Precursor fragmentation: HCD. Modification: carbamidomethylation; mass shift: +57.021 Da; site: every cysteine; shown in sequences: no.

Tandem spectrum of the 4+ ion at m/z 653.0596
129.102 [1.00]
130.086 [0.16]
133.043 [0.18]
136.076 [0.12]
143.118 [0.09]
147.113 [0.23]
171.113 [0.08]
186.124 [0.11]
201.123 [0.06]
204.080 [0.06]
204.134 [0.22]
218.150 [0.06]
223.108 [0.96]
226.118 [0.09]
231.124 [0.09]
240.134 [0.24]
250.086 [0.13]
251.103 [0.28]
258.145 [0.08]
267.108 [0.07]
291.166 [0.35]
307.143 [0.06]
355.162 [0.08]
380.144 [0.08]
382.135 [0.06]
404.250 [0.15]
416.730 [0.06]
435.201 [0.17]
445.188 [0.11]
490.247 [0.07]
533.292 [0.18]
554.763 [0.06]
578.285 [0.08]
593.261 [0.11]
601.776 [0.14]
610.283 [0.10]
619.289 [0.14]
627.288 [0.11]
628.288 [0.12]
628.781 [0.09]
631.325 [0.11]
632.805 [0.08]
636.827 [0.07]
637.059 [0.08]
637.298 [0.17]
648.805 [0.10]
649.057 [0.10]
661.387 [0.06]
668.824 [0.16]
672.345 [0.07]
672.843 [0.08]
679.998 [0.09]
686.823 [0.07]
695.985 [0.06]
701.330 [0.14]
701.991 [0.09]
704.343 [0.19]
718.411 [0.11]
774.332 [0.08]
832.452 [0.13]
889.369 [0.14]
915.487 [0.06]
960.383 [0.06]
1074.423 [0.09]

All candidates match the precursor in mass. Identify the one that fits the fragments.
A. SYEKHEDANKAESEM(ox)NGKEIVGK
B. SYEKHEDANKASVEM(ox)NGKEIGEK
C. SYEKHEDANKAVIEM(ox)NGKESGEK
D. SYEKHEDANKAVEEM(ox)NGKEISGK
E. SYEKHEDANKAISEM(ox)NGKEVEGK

D
Ion matches (b and y): 12 for A, 11 for B, 13 for C, 23 for D and 12 for E.

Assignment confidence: confident
Fragment ions: y1-18 at 129.102 | y1-17 at 130.086 | Imm-Y at 136.076 | internal AV-28 at 143.118 | y1 at 147.113 | internal AV at 171.113 | y2-18 at 186.124 | internal IS at 201.123 | y2 at 204.134 | a2 at 223.108 | b2 at 251.103 | y5-18^2 at 258.145 | internal HE at 267.108 | y3 at 291.166 | b3 at 380.144 | internal HED at 382.135 | y4 at 404.250 | y8^2 at 416.730 | b7^2 at 445.188 | y9^2 at 490.247 | y5 at 533.292 | y10^2 at 554.763 | b15^3 at 593.261 | b10^2 at 601.776 | y11-18^2 at 610.283 | y11^2 at 619.289 | b5-18 at 627.288 | b11-18^2 at 628.288 | b11-17^2 at 628.781 | y12-64^2 at 636.827 | precursor-64^4 at 637.059 | b11^2 at 637.298 | precursor-17^4 at 648.805 | precursor-17^4 M+1 at 649.057 | y6 at 661.387 | y12^2 at 668.824 | y13-64^2 at 672.345 | y13-64^2 M+1 at 672.843 | b12^2 at 686.823 | y19^3 at 701.330 | y13^2 at 704.343 | y7 at 718.411 | y8 at 832.452 | b7 at 889.369 | y9-64 at 915.487